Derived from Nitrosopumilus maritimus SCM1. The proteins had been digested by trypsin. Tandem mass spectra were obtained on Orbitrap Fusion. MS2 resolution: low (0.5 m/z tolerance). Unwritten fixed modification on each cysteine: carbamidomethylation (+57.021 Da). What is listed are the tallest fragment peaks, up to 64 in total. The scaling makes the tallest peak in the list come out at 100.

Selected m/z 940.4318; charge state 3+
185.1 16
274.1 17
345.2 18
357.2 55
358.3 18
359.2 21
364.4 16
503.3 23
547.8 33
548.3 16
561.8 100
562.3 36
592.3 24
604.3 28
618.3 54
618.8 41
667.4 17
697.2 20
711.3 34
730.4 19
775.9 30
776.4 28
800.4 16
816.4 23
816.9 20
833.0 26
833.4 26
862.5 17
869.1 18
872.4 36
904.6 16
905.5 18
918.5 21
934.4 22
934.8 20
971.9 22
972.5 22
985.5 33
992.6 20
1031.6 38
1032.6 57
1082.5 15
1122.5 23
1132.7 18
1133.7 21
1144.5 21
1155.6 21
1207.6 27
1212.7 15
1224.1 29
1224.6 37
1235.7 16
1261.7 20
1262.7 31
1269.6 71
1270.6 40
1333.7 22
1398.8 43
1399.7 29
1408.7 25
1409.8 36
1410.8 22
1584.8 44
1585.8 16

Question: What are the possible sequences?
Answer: {"SEGVCHSDLHLWEGGYDLGDGQFLK": "99%"}

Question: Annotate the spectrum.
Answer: 592.3 = y5, 992.6 = y9, 1155.6 = y10, 1212.7 = y11, 1269.6 = y12, 1398.8 = y13, 1584.8 = y14, 1144.5 = y20^2, 1224.6 = y21^2, 816.4 = y21^3, 274.1 = b3, 872.4 = b8, 985.5 = b9, 1122.5 = b10, 561.8 = b10^2, 1235.7 = b11, 618.3 = b11^2, 711.3 = b12^2, 775.9 = b13^2, 833.0 = b15^2, 971.9 = b17^2, 905.5 = b16-H2O^2 or y24-H2O^3, 934.8 = parent-H2O^3, 1270.6 = y12 iso1, 1399.7 = y13 iso1, 1585.8 = y14 iso1

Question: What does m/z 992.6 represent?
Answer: What appears at m/z 992.6 is y9, namely the last 9 residues (DLGDGQFLK), charge 1+.

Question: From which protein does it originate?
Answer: Alcohol dehydrogenase GroES domain protein (Nmar_0523, A9A206), residues 34 to 58.